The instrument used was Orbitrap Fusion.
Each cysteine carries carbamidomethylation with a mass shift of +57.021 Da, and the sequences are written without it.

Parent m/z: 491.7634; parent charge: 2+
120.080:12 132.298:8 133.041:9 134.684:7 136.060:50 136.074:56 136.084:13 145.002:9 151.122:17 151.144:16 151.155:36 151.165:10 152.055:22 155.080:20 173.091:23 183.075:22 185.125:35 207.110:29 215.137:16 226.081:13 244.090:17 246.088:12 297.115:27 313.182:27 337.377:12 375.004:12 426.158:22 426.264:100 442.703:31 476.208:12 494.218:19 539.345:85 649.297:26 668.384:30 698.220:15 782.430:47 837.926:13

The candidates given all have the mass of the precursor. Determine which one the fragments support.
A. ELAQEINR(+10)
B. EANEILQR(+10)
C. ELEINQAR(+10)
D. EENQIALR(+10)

B.

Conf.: 99%
What each peak is: {"173.091": "a2", "183.075": "b2-H2O", "185.125": "y1", "226.081": "internal NE-H2O", "244.090": "internal NE", "297.115": "b3-H2O", "313.182": "y2", "426.158": "b4-H2O", "426.264": "y3", "539.345": "y4", "668.384": "y5", "782.430": "y6"}